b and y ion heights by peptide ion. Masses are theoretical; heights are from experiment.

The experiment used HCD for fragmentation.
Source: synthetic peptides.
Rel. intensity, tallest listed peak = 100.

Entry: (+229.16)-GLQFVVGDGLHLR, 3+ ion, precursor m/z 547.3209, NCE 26
Peak: 175.119 / 3.0 y1
Peak: 213.135 / 3.0 y3(2+)
Peak: 269.677 / 1.0 y4(2+)
Peak: 288.203 / 5.0 y2
Peak: 298.187 / 11.0 y5(2+)
Peak: 355.701 / 4.0 y6(2+)
Peak: 384.212 / 16.0 y7(2+)
Peak: 400.276 / 4.0 b2
Peak: 425.262 / 9.0 y3
Peak: 433.746 / 36.0 y8(2+)
Peak: 483.280 / 7.0 y9(2+)
Peak: 528.334 / 44.0 b3
Peak: 538.346 / 3.0 y4
Peak: 556.814 / 2.0 y10(2+)
Peak: 595.367 / 17.0 y5
Peak: 675.403 / 100.0 b4
Peak: 676.880 / 6.0 b11(2+)
Peak: 677.385 / 8.0 y12(2+)
Peak: 710.394 / 17.0 y6
Peak: 733.422 / 2.0 b12(2+)
Peak: 767.416 / 99.0 y7
Peak: 774.471 / 59.0 b5
Peak: 866.484 / 79.0 y8
Peak: 873.540 / 6.0 b6
Peak: 930.561 / 2.0 b7
Peak: 965.553 / 7.0 y9
Peak: 1045.588 / 4.0 b8
Peak: 1102.609 / 2.0 b9
Peak: 1112.621 / 1.0 y10
Peak: 1215.693 / 1.0 b10

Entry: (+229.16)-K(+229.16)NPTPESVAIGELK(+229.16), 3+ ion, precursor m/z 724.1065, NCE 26
Peak: 351.239 / 8.3 b2(2+)
Peak: 376.276 / 16.7 y1
Peak: 450.289 / 58.3 b4(2+)
Peak: 489.360 / 16.7 y2
Peak: 563.337 / 16.7 b6(2+)
Peak: 606.853 / 25.0 b7(2+)
Peak: 618.402 / 8.3 y3
Peak: 656.387 / 50.0 b8(2+)
Peak: 675.424 / 66.7 y4
Peak: 691.906 / 100.0 b9(2+)
Peak: 748.448 / 58.3 b10(2+)
Peak: 776.959 / 16.7 b11(2+)
Peak: 788.508 / 25.0 y5
Peak: 841.480 / 16.7 b12(2+)
Peak: 859.545 / 25.0 y6
Peak: 898.022 / 8.3 b13(2+)
Peak: 899.571 / 8.3 b4
Peak: 1271.741 / 25.0 y10

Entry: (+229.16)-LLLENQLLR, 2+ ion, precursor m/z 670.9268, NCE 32
Peak: 175.119 / 100.0 y1
Peak: 288.203 / 8.0 y2
Peak: 343.254 / 86.0 b1
Peak: 401.287 / 6.0 y3
Peak: 456.338 / 58.0 b2
Peak: 529.346 / 6.0 y4
Peak: 569.422 / 44.0 b3
Peak: 643.389 / 48.0 y5
Peak: 698.465 / 55.0 b4
Peak: 772.431 / 28.0 y6
Peak: 812.508 / 18.0 b5
Peak: 885.515 / 49.0 y7
Peak: 940.567 / 50.0 b6
Peak: 998.599 / 80.0 y8
Peak: 1053.651 / 43.0 b7
Peak: 1166.735 / 34.0 b8

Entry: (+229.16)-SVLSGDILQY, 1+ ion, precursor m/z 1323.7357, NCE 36
Peak: 317.202 / 20.0 b1
Peak: 416.271 / 27.0 b2
Peak: 529.355 / 21.0 b3
Peak: 616.387 / 11.0 b4
Peak: 673.408 / 5.0 b5
Peak: 788.435 / 100.0 b6
Peak: 901.519 / 17.0 b7
Peak: 1014.603 / 8.0 b8
Peak: 1142.662 / 2.0 b9

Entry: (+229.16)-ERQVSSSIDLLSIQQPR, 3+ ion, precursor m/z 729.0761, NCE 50
Peak: 175.119 / 95.9 y1
Peak: 258.161 / 28.6 b2(2+)
Peak: 272.172 / 65.3 y2
Peak: 322.190 / 19.4 b3(2+)
Peak: 359.213 / 35.7 b1
Peak: 371.724 / 6.1 b4(2+)
Peak: 400.230 / 14.3 y3
Peak: 415.240 / 5.1 b5(2+)
Peak: 458.756 / 14.3 b6(2+)
Peak: 502.272 / 23.5 b7(2+)
Peak: 515.314 / 44.9 b2
Peak: 528.289 / 22.4 y4
Peak: 558.814 / 7.1 b8(2+)
Peak: 616.328 / 100.0 b9(2+)
Peak: 641.373 / 13.3 y5
Peak: 643.372 / 5.1 b3
Peak: 672.870 / 5.1 b10(2+)
Peak: 728.405 / 43.9 y6
Peak: 729.412 / 21.4 b11(2+)
Peak: 829.473 / 5.1 b5
Peak: 841.489 / 18.4 y7
Peak: 916.505 / 7.1 b6
Peak: 954.573 / 17.3 y8
Peak: 957.528 / 8.2 b15(2+)
Peak: 1003.537 / 20.4 b7
Peak: 1069.600 / 8.2 y9
Peak: 1231.648 / 31.6 b9